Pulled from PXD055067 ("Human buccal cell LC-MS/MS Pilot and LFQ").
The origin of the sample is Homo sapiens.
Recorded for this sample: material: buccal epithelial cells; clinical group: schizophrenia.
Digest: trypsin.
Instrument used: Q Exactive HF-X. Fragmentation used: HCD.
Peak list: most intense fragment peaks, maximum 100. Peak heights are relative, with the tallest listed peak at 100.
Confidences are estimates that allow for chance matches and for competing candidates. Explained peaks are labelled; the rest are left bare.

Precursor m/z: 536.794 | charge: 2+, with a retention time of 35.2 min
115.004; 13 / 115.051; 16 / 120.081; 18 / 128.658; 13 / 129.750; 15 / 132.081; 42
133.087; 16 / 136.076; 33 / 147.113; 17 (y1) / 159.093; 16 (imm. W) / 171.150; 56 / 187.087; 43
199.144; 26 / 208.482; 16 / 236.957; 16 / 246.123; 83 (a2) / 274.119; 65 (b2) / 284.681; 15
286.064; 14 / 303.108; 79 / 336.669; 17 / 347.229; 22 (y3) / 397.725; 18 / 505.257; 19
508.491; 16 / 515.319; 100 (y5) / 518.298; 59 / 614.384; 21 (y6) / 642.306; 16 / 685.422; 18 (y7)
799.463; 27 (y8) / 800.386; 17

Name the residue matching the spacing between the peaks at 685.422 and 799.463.
The distance between the peaks is 114.041, which fits the residue mass of asparagine (N), 114.043.

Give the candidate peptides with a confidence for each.
SWNAVPASIK
Match probability: 99%